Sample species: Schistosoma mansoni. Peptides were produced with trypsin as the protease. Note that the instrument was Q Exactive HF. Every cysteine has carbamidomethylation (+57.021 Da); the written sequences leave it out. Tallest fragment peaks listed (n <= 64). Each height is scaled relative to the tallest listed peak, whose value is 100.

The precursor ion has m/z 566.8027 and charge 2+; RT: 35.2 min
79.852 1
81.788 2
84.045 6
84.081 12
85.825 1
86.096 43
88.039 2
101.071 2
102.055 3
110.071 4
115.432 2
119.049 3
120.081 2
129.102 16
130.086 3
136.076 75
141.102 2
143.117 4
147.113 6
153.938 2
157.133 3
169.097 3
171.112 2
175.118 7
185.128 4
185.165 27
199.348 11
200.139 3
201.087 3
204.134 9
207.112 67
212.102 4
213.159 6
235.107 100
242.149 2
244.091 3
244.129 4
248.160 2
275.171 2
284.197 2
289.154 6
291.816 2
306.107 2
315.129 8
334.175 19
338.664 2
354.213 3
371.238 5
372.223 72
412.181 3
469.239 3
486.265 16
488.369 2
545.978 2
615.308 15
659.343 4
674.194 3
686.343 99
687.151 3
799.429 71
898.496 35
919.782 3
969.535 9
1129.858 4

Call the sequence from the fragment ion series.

Precursor m/z 566.8027 at 2+ works out to 1131.591 Da neutral mass.

y-ion ladder, read starting at the C-terminus, from H2O plus a proton (19.018):
y1 147.113: +128.095 = K
y2 204.134: +57.021 = G
y3 275.171: +71.037 = A
y4 372.223: +97.052 = P
y5 486.265: +114.042 = N
y6 615.308: +129.043 = E
y7 686.343: +71.035 = A
y8 799.429: +113.086 = L/I
y9 898.496: +99.067 = V
y10 969.535: +71.039 = A
From the last y ion up to MH+: 163.06 = Y

b series, read from the N-terminus, beginning at a proton (1.007):
b2 235.107: +234.100 = possibly A + Y, or F + S, or H + P
b3 334.175: +99.068 = V

For the matched peptide, YAVIAENPAGK, the calculated mass is 1131.592 Da. These steps cannot tell L from I.

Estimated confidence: 99%
Labelled peaks: 84.045 immonium E-H2O, 84.081 immonium K-NH3, 86.096 immonium L/I, 102.055 immonium E, 129.102 y1-H2O, 130.086 y1-NH3, 136.076 immonium Y, 141.102 int PA-CO, 143.117 int AV-CO, 147.113 y1, 157.133 int IA-CO, 169.097 int PA, 171.112 int AV, 185.128 int IA, 185.165 int VI-CO, 201.087 int AE, 204.134 y2, 207.112 a2, 212.102 int NP, 213.159 int VI, 235.107 b2, 244.091 int EN, 275.171 y3, 284.197 int AVI, 315.129 int AEN, 334.175 b3, 354.213 y4-H2O, 372.223 y4, 412.181 int AENP, 469.239 y5-NH3, 486.265 y5, 615.308 y6, 686.343 y7, 799.429 y8, 898.496 y9, 969.535 y10